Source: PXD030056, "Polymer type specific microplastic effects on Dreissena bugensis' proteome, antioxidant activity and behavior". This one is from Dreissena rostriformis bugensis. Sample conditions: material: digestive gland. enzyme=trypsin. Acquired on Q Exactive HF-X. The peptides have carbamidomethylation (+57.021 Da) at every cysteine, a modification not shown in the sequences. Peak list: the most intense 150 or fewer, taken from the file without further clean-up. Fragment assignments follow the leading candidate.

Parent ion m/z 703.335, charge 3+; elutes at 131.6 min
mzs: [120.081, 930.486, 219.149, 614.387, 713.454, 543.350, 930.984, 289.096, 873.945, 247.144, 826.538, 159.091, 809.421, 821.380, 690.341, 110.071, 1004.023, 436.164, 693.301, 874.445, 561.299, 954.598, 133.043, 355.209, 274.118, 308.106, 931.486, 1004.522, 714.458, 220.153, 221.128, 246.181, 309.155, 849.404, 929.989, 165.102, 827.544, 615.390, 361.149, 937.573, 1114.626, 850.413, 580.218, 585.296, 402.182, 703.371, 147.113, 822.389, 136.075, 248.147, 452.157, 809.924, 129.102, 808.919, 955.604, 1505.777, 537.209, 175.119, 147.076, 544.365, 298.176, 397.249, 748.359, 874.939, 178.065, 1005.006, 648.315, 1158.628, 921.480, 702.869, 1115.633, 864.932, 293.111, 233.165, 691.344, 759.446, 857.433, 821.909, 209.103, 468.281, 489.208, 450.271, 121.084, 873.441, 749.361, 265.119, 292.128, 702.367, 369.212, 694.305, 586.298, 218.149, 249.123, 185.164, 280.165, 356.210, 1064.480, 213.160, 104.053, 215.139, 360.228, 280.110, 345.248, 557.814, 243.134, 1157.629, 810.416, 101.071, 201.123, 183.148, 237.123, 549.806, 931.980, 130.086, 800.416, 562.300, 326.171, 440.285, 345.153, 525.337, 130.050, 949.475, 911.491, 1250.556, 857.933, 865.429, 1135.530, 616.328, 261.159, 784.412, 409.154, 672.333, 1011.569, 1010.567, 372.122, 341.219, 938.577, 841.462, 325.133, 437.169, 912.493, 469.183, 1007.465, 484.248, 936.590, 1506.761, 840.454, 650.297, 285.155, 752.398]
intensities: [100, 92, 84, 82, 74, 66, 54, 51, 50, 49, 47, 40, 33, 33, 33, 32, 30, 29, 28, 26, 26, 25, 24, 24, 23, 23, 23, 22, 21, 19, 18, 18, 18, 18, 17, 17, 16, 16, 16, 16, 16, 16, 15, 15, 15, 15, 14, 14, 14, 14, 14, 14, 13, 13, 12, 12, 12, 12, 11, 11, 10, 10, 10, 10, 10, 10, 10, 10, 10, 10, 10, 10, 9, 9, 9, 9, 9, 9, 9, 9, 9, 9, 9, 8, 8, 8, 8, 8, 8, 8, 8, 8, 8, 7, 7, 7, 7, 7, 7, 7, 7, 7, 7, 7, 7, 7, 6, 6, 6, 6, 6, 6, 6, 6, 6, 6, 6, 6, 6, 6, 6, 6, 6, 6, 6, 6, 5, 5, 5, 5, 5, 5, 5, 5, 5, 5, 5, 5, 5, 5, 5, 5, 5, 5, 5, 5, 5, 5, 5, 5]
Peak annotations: 175.119 y1, 561.299 y5, 690.341 y6, 821.380 y7, 1007.465 y8, 1064.480 y9, 1135.530 y10, 1250.556 y11, 213.160 b2, 360.228 b3, 648.315 b5, 672.333 y6-H2O, 185.164 a2, 101.071 imm. Q, 104.053 imm. M, 120.081 imm. F, 133.043 imm. C(cam), 159.091 imm. W, 121.084 imm. F isotope, 562.300 y5 isotope, 691.344 y6 isotope, 822.389 y7 isotope
Candidate: IVFCQPIDAGWMEGTVER
Match confidence: 0.99
Modified residues: only the fixed ones
Chemical formula: C93H142N24O28S2
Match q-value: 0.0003
Observed mass: 2106.983 Da
Stretches of unproven order: I1-V2, C4-Q5, P6-I7, G14-E17
Another precursor seems to contribute: VFLENVIRDAVTYTEHAK (3+), giving 147.113 y1, 218.149 y2, 247.144 b2, 355.209 y3, 484.248 y4, 585.296 y5, 748.359 y6, 849.404 y7, 1157.629 b10